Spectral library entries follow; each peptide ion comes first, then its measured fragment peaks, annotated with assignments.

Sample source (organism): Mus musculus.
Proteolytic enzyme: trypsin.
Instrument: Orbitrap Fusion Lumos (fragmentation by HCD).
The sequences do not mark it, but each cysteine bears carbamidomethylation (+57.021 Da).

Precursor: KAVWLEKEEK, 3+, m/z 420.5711
(120.081, 0.13); (129.102, 1.00) (y1-H2O); (130.086, 0.11) (y1-NH3); (143.118, 0.21); (147.113, 0.21) (y1); (149.023, 0.15); (159.091, 0.23) (Imm-W); (173.546, 0.59); (173.555, 0.10); (175.119, 0.20)
(183.112, 0.09) (b2-NH3); (220.636, 0.09); (235.618, 0.16); (240.134, 0.17); (258.144, 0.16) (y2-H2O); (282.181, 0.11) (b3-NH3); (387.187, 0.16) (y3-H2O); (402.246, 0.17); (405.197, 0.09) (y3); (415.230, 0.12)
(434.220, 0.10); (468.257, 0.11) (b4-NH3); (481.252, 0.13) (y7++); (481.755, 0.14) (y7++ isotope); (485.287, 0.13) (b4); (510.253, 0.11); (530.304, 0.14); (531.291, 0.09); (533.291, 0.10) (y4); (573.797, 0.17)
(574.301, 0.18); (641.339, 0.13); (644.325, 0.17) (y5-H2O); (659.347, 0.14); (662.335, 0.21) (y5); (742.387, 0.09); (775.420, 0.19) (y6); (871.429, 0.15); (961.498, 0.19) (y7); (1018.493, 0.11)
Est. probability: 0.99

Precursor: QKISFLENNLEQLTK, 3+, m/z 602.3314
(147.113, 0.19) (y1); (173.551, 0.47); (226.081, 0.10); (229.093, 0.10) (internal-NN); (239.150, 0.10) (b2-H2O); (240.134, 0.17) (b2-NH3); (243.134, 0.11) (internal-LE); (248.160, 0.37) (y2); (336.215, 0.19); (345.220, 0.10)
(353.218, 0.13) (b3-NH3); (361.244, 0.22) (y3); (370.245, 0.10) (b3); (371.192, 0.11) (internal-LEQ); (471.753, 0.12) (b8-H2O++); (472.278, 0.09) (y4-NH3); (489.303, 0.34) (y4); (529.268, 0.18) (b9-NH3++); (569.308, 0.09); (586.325, 0.22)
(587.319, 0.32) (b5-NH3); (590.983, 0.09); (600.335, 0.25) (y5-H2O); (604.346, 0.16) (b5); (618.345, 1.00) (y5); (699.419, 0.18) (b6-H2O); (700.406, 0.21) (b6-NH3); (717.430, 0.12) (b6); (729.373, 0.13); (731.429, 0.60) (y6)
(744.371, 0.11); (828.455, 0.23) (b7-H2O); (845.468, 0.45) (y7); (942.491, 0.25); (959.514, 0.50) (y8); (1040.504, 0.09); (1053.523, 0.10); (1054.515, 0.13); (1071.530, 0.23) (y9-NH3); (1088.556, 0.17) (y9)
Est. probability: 0.99

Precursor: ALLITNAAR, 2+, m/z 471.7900
(110.071, 0.10); (120.081, 0.15); (129.102, 0.28); (130.086, 0.09); (136.076, 0.26); (147.113, 0.17); (157.133, 0.52) (a2); (159.113, 0.09); (171.149, 0.15); (173.542, 0.13)
(173.551, 1.00); (175.119, 0.21) (y1); (183.149, 0.07); (185.128, 0.44) (b2); (187.144, 0.07); (199.144, 0.08); (199.180, 0.22) (internal-LL-CO); (200.139, 0.08); (201.123, 0.17); (226.154, 0.08)
(227.176, 0.09) (internal-LL); (247.107, 0.11); (298.212, 0.20) (b3); (339.202, 0.07); (347.203, 0.12); (431.236, 0.13) (y4); (468.745, 0.07); (512.281, 0.09); (532.284, 0.90) (y5); (543.326, 0.08)
(645.368, 0.70) (y6); (655.271, 0.09); (656.407, 0.10); (694.347, 0.08); (711.419, 0.07); (717.427, 0.08); (757.306, 0.07); (758.451, 0.62) (y7); (828.532, 0.07); (846.402, 0.07)
Est. probability: 0.99